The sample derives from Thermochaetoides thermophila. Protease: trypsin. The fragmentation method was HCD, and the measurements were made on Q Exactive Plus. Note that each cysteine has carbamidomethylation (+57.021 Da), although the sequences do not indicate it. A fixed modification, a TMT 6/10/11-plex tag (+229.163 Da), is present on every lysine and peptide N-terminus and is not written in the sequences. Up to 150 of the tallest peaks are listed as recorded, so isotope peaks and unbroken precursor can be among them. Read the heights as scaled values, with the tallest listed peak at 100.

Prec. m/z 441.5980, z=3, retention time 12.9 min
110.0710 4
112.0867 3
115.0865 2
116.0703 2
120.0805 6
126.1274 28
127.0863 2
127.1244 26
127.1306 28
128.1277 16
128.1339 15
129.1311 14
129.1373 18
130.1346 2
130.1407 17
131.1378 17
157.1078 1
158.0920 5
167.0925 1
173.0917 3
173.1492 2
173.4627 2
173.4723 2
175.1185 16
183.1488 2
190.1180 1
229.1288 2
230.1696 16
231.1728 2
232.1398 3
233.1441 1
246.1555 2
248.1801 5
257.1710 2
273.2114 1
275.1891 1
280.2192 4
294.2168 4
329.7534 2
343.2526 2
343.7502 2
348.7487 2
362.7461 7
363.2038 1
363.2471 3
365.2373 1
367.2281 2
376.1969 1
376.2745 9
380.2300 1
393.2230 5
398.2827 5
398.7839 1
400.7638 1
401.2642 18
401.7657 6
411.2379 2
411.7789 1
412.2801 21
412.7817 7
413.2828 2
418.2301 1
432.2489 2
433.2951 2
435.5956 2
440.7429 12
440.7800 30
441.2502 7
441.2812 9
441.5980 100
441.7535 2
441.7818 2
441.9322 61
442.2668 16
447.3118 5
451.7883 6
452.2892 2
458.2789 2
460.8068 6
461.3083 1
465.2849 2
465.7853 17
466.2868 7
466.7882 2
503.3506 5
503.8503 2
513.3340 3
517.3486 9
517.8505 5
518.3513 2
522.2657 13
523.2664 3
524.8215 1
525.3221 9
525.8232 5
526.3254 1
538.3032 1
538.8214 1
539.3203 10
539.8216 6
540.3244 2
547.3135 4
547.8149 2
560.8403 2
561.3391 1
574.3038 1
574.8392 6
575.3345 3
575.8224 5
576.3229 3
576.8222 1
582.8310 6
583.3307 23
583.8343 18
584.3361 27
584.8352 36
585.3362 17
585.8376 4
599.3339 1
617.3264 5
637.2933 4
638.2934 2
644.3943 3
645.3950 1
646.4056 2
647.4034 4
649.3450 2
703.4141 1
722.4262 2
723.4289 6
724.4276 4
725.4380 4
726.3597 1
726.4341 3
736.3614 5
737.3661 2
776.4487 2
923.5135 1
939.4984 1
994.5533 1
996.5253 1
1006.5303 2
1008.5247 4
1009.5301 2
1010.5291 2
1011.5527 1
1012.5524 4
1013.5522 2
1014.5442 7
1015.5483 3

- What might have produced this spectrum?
    KVDEFAR (confidence 99%)

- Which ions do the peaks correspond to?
  R-NH3 immonium = 112.0867; F immonium = 120.0805; reporter = 126.1274; reporter = 127.1244; reporter = 127.1306; reporter = 128.1277; reporter = 128.1339; reporter = 129.1311; reporter = 129.1373; reporter = 130.1346; reporter = 130.1407; reporter = 131.1378; y1-H2O = 157.1078; y1-NH3 = 158.0920; y1 = 175.1185; y2-NH3 = 229.1288; intact tag = 230.1696; intact tag isotope = 231.1728; y2 = 246.1555; b1^2 = 294.2168; b2^2 = 343.7502; y3-NH3 = 376.1969; y3 = 393.2230; b3^2 = 401.2642; b3^2 isotope = 401.7657; prec-H2O^3 = 435.5956; prec^3 = 441.5980; prec^3 isotope = 441.9322; prec^3 2nd isotope = 442.2668; b4^2 = 465.7853; b4^2 isotope = 466.2868; b4^2 2nd isotope = 466.7882; y4 = 522.2657; y4 isotope = 523.2664; b5^2 = 539.3203; b5^2 isotope = 539.8216; b5^2 2nd isotope = 540.3244; b6^2 = 574.8392; y5 = 637.2933; y5 isotope = 638.2934; y6 = 736.3614; y6 isotope = 737.3661

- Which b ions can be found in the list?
  b1, b2, b3, b4, b5 and b6.

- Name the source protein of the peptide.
  Uncharacterized protein (CTHT_0063650, G0SEG3, Chaetomium thermophilum), residues 197 to 203.